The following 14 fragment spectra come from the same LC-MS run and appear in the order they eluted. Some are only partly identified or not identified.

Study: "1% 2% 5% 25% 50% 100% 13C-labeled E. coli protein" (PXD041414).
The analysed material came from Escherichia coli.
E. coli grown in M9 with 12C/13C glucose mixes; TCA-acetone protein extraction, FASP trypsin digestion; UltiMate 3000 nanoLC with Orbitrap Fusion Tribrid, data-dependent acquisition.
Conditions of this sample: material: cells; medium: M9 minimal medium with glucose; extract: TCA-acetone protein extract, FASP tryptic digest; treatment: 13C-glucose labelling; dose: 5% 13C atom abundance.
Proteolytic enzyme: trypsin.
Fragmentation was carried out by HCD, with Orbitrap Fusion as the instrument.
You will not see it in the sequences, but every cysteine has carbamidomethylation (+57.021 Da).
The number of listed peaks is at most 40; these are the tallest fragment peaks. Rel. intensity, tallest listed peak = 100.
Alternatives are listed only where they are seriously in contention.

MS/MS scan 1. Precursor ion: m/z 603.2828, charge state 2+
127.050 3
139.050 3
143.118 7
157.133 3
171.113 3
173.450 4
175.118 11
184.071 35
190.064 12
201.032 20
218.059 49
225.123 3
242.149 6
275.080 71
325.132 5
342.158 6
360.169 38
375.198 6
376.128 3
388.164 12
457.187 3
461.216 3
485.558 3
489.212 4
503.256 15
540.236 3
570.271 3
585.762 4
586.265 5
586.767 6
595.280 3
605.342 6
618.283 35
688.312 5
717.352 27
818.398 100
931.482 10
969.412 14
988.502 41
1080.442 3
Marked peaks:
175.12  y1 +R
375.20  y3 +AE
503.26  y4 +Q
618.28  y5 +D
717.35  y6 +V
818.40  y7 +T
931.48  y8 +I
988.50  y9 +G
218.06  b2 +GC
275.08  b3 +G
388.16  b4 +I
489.21  b5 +T
570.27  b6-H2O
190.06  a2
360.17  a4
461.22  a5
143.12  int GI-CO
171.11  int GI
Likeliest peptide: GCGITVDQAER (99%)
Modifications: only the fixed ones
Protein's organism: Escherichia coli
Measured neutral mass: 1204.551 Da

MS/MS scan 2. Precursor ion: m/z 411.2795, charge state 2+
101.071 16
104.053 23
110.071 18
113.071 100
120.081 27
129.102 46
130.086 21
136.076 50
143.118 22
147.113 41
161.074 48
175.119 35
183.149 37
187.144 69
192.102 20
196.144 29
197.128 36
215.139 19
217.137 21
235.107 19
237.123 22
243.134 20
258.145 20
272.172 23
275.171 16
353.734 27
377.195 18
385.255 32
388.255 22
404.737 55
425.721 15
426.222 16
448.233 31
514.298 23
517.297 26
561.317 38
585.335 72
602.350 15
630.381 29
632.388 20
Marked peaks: -
Likeliest peptide: none found
Measured neutral mass: 820.544 Da

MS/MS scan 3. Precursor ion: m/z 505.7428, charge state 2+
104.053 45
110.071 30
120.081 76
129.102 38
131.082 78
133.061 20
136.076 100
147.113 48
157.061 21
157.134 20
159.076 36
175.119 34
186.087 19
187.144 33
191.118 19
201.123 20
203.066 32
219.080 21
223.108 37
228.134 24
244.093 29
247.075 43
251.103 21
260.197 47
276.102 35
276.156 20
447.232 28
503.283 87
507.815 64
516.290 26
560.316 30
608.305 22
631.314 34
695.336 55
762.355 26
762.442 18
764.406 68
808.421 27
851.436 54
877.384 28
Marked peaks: -
Likeliest peptide: unidentified
Measured neutral mass: 1009.471 Da

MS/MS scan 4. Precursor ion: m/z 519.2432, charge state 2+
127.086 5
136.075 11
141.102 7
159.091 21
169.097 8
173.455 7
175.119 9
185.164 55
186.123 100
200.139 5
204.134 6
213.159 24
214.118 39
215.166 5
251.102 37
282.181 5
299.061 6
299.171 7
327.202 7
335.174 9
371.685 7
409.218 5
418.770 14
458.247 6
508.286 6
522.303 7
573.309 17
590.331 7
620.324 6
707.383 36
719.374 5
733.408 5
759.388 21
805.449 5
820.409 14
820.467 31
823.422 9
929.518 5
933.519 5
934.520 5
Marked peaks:
175.12  y1 +R
573.31  y5
759.39  y6 +W
371.69  y6-NH3++
251.10  a2
136.08  imm(Y)
159.09  imm(W)
Likeliest peptide: DYWNNGIR (70%)
Measured neutral mass: 1036.472 Da

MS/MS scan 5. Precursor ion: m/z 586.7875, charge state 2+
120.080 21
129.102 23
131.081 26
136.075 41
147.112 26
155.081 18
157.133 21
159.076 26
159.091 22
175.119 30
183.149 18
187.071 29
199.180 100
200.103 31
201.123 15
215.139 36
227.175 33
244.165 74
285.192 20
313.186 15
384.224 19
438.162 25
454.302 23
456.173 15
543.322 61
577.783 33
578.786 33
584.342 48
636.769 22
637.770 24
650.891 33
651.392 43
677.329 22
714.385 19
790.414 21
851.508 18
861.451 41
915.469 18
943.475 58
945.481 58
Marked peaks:
175.12  y1 +R
543.32  y5
915.47  y8 +GEW
577.78  prec-H2O++
159.09  imm(W)
Likeliest peptide: QEGEWPTGLR (55%)
Measured neutral mass: 1171.560 Da

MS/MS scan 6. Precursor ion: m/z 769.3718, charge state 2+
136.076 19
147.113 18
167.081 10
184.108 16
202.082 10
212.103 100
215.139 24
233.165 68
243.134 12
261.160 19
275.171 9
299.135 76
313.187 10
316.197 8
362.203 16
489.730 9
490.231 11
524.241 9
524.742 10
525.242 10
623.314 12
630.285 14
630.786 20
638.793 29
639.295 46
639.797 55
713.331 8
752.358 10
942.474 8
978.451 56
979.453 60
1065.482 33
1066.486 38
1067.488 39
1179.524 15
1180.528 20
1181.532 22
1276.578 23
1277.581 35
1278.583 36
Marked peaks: -
Likeliest peptide: unidentified
Measured neutral mass: 1536.729 Da
Several fragments fit a peptide of similar m/z: IFPNSPEENFSQK (2+, m/z 768.87): y1 147.11, b2 261.16, y2 275.17, y3 362.20, y5 623.31, y6 752.36, y8 978.45, y9 1065.48, y10 1179.52, y11 1276.58

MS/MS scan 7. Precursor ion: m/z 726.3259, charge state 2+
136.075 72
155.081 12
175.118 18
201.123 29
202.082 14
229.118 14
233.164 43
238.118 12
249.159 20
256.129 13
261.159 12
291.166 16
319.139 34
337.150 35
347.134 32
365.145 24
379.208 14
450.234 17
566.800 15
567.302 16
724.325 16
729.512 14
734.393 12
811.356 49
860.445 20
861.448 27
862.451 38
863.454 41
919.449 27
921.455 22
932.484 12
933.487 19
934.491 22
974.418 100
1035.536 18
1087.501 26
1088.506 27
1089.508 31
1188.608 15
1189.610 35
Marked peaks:
175.12  y1 +R
379.21  y3 +GF
724.33  y6 +SEE
811.36  y7 +S
974.42  y8 +Y
1087.50  y9 +I
202.08  b3 +GGS
365.15  b4 +Y
347.13  b4-H2O
337.15  a4
136.08  imm(Y)
1088.51  y9 isotope
1089.51  y9 2nd isotope
Likeliest peptide: GGSYIYSSEEGFR (99%)
Modifications: none
Protein's organism: Escherichia coli
Measured neutral mass: 1450.637 Da

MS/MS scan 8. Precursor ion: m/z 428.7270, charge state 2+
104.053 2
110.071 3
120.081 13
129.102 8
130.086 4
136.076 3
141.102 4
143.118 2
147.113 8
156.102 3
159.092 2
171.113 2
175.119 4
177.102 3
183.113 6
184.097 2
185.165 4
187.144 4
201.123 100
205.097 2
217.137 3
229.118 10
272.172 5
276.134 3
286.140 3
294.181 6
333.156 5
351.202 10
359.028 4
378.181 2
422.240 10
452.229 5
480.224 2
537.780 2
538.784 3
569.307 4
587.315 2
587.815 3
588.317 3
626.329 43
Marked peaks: -
Likeliest peptide: no peptide assigned
Measured neutral mass: 855.439 Da
Several fragments fit a peptide of similar m/z: DLGFAGFK (2+, m/z 427.72): y1 147.11, b2 229.12, b3 286.14, y2 294.18, y3 351.20, y4 422.24, y5 569.31, y6 626.33

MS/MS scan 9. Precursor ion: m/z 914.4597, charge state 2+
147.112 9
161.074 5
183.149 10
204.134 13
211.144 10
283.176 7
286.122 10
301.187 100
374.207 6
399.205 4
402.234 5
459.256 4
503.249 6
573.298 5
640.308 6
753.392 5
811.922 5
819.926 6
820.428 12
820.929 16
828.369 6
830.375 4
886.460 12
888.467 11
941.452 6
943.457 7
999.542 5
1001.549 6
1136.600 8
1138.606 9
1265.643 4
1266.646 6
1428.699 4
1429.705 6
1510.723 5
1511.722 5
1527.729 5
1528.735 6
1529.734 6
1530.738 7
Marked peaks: -
Likeliest peptide: no confident match
Measured neutral mass: 1826.905 Da
Several fragments fit a peptide of similar m/z: GMPLYEHIAELNGTPGK (2+, m/z 913.96): y1 147.11, y2 204.13, b3 286.12, y3 301.19, b4 399.21, y4 402.23, y5 459.26, y6 573.30, b7 828.37, y9 886.46, b8 941.45, y10 999.54, y11 1136.60, y12 1265.64

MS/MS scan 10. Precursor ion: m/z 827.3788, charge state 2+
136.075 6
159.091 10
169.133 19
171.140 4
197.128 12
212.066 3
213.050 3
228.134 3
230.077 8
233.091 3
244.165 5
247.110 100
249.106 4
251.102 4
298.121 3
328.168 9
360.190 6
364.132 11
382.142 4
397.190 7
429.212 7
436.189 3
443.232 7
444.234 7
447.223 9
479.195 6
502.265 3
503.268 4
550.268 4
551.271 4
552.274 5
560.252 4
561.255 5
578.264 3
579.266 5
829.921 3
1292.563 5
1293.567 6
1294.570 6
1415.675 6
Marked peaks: -
Likeliest peptide: none found
Measured neutral mass: 1652.743 Da

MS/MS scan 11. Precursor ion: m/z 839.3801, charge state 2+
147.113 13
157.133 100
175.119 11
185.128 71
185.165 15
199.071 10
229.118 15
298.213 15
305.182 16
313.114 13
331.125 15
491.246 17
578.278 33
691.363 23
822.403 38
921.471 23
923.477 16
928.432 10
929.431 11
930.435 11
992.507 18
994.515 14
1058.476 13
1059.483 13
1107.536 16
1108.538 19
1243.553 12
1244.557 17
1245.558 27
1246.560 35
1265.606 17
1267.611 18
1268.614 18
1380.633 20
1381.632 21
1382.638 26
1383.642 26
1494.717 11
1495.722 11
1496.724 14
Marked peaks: -
Likeliest peptide: unidentified
Measured neutral mass: 1676.746 Da

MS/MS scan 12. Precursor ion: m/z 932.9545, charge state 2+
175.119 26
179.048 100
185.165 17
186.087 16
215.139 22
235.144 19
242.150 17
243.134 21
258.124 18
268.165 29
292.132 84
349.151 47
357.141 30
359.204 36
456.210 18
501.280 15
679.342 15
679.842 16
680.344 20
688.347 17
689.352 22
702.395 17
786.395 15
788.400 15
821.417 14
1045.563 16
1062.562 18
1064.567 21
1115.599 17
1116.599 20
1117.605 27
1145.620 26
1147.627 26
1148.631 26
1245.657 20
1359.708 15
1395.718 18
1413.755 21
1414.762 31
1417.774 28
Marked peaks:
175.12  y1 +R
359.20  y3 +PS
821.42  y7
1062.56  y9 +QL
258.12  b2 +AW
1245.66  y11-NH3
Likeliest peptide: AWQCGTVQLDFSLPSR (60%)
Measured neutral mass: 1863.894 Da

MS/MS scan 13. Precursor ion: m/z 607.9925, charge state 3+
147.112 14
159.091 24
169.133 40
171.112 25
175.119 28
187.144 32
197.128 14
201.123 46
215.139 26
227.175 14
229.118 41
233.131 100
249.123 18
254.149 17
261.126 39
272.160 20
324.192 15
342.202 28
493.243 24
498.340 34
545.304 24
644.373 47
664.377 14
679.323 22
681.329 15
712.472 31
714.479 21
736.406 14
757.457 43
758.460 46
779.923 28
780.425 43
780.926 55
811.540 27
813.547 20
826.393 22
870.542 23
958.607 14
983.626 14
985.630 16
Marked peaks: -
Likeliest peptide: no peptide assigned
Measured neutral mass: 1820.956 Da

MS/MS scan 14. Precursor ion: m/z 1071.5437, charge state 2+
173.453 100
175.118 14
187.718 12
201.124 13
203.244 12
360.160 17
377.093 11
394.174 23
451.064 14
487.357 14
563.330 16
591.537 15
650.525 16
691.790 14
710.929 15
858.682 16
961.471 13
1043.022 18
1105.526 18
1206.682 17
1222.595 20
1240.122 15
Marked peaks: -
Likeliest peptide: not identified
Measured neutral mass: 2141.073 Da